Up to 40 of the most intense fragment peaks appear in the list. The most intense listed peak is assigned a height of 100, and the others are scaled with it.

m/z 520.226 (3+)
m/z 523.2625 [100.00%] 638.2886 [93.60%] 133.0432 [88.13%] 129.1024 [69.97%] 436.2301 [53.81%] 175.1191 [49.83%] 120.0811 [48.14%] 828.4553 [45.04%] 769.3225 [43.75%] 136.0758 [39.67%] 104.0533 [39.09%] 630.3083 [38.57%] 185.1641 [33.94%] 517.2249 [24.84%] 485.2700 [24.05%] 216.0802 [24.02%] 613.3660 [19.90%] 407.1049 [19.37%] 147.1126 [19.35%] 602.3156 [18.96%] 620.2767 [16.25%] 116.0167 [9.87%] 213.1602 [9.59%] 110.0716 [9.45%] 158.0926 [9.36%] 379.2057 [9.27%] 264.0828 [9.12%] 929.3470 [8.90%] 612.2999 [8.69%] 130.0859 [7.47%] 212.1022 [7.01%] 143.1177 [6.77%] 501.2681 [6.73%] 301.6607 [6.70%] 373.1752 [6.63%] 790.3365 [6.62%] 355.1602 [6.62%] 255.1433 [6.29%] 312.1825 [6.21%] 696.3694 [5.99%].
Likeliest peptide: DKESGIC[Carbamidomethyl]MDSGGFR
Conf.: secure, 99%
Next best: none found
Mods: carbamidomethylation on C7
Elemental formula: C62H99N19O24S2
Monoisotopic mass: 1557.6552 Da
Matched intensity: 64%
Bond coverage: 9 of 13
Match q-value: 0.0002
From protein: Secernin-2 (SCRN2, Q96FV2)
Protein positions: 271-284
Organism: Homo sapiens
Measured neutral mass: 1557.656 Da
Order not fixed by the main ion series: D1-E3, S4-G5, G12-F13
Peak annotations: 104.0533 immonium M, 120.0811 immonium F, 133.0432 immonium C(cam), 158.0926 y1-NH3, 175.1191 y1, 355.1602 b3-H2O, 373.1752 b3, 379.2057 y3, 407.1049 C[Carbamidomethyl]MD internal, 436.2301 y4, 517.2249 b5, 523.2625 y5, 602.3156 a6, 612.2999 b6-H2O, 620.2767 y6-H2O, 630.3083 b6, 638.2886 y6, 769.3225 y7, 790.3365 b7

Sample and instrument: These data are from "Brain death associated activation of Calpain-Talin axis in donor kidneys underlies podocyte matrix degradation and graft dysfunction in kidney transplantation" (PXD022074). The sample was prepared from Homo sapiens. The sample: run type: fraction series; material: kidney cortex biopsy, pooled; fraction: gel slice 15. For digestion, trypsin was used. The mass spectrometer was Q Exactive HF.